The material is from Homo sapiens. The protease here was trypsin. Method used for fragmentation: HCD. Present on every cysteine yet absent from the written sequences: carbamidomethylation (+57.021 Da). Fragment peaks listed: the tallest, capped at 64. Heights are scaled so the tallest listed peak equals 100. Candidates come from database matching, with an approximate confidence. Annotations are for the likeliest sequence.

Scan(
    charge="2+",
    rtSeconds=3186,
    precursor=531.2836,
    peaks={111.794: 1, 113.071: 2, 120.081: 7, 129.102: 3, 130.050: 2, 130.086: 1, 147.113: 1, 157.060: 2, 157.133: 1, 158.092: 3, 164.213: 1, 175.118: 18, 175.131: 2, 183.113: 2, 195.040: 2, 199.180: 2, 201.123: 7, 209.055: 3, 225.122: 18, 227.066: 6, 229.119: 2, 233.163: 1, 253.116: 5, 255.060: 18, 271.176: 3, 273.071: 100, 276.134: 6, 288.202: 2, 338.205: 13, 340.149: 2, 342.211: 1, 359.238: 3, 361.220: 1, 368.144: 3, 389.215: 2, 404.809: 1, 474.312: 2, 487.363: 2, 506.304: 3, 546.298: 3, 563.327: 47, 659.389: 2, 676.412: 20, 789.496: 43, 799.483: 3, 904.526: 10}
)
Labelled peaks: 273.071 (b2), 563.327 (y5), 789.496 (y7), 676.412 (y6), 255.060 (b2-H2O), 175.118 (y1), 904.526 (y8), 201.123 (DL-CO internal), 120.081 (immonium F), 276.134 (GFA internal), 506.304 (y4), 368.144 (b3-H2O), 359.238 (y3), 271.176 (y2-NH3), 546.298 (y5-NH3), 158.092 (y1-NH3), 229.119 (DL internal), 130.050 (a1), 659.389 (y6-NH3), 389.215 (LGFA internal), 288.202 (y2), 342.211 (y3-NH3)
Putative peptide: (ac)-DDLLGFALR
Probability: 99%
Molecular formula: C48H76N12O15
Matched intensity: 79%
Backbone bonds with an ion: 8 of 8
Species: Homo sapiens
Neutral mass: 1060.553 Da
Order not shown by the fragments: none